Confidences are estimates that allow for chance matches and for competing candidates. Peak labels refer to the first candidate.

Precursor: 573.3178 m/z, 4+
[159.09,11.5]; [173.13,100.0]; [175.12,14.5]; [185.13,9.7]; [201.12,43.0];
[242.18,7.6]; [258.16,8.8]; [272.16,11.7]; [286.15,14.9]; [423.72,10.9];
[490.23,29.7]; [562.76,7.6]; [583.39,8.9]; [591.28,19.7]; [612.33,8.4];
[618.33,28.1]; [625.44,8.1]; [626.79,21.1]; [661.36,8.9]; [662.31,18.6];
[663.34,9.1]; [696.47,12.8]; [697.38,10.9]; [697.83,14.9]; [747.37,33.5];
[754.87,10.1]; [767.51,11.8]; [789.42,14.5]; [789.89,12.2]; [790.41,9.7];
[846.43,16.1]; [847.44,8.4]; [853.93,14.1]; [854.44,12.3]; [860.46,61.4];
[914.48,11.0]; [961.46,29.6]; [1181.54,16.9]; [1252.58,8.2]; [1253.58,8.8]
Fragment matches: a2+ = 173.13; y1+ = 175.12; internal LA = 185.13; b2+ = 201.12; internal LK = 242.18; b3+ = 272.16; y7++ = 423.72; y4+ = 490.23; y9++ = 562.76; y10++ = 591.28; y17+++ = 612.33; y5+ = 618.33; y11++ = 626.79; y12++ = 662.31; y20+++ = 697.38; y13++ = 697.83; y6+ = 747.37; y15++ = 789.89; y7+ = 846.43; y16++ = 853.93; y8+ = 961.46; y10+ = 1181.54; y11+ = 1252.58; y11+ M+1 = 1253.58
Peptide: SLAALKKALAAAGYDVEKNNSR
Confidence: very strong
Alternatives: none close
Monoisotopic mass: 2289.2441 Da
Matched intensity: 69%
Residues whose order the peaks leave open: S1-L2, A4-L5, A8-L9, N19-S21

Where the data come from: The sample under study is from Homo sapiens. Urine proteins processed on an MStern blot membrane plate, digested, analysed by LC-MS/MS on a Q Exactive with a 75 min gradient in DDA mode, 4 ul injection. Sample conditions: material: urine; method: MStern blot, Q Exactive, 75 min gradient, DDA. Precursors were fragmented using HCD.